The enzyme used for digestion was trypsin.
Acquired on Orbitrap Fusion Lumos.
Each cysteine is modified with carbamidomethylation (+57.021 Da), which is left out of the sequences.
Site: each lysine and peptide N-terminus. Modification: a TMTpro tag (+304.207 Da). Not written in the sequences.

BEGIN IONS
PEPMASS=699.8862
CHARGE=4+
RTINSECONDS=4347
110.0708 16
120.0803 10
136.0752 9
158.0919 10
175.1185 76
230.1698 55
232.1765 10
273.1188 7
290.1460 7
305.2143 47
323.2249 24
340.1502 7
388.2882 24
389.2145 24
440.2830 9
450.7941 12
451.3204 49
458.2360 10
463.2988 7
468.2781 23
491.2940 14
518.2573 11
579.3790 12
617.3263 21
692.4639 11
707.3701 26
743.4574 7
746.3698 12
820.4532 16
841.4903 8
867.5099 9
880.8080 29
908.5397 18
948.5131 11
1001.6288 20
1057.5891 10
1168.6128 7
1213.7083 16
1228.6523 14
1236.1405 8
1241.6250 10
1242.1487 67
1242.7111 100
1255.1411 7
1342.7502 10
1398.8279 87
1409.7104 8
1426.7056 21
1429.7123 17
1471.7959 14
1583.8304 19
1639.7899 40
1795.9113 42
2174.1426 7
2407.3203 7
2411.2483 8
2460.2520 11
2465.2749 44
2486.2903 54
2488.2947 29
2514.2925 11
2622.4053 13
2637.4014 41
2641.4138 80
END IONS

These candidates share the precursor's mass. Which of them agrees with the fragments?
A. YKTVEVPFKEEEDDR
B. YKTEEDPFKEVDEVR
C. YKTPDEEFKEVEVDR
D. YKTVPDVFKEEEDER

C, YKTPDEEFKEVEVDR. Matched b and y fragment ions: 7 for A, 10 for B, 15 for C and 6 for D.

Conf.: confident
Interpreted peaks:
175.1185  y1
290.1460  y2
389.2145  y3
518.2573  y4
617.3263  y5
746.3698  y6
1583.8304  y10
1795.9113  y12
468.2781  b1
450.7941  b2^2+
1001.6288  b3
1213.7083  b5
1342.7502  b6
1471.7959  b7
2622.4053  b14
158.0919  y1-NH3
273.1188  y2-NH3
440.2830  a1
120.0803  immonium F
136.0752  immonium Y
305.2143  intact tag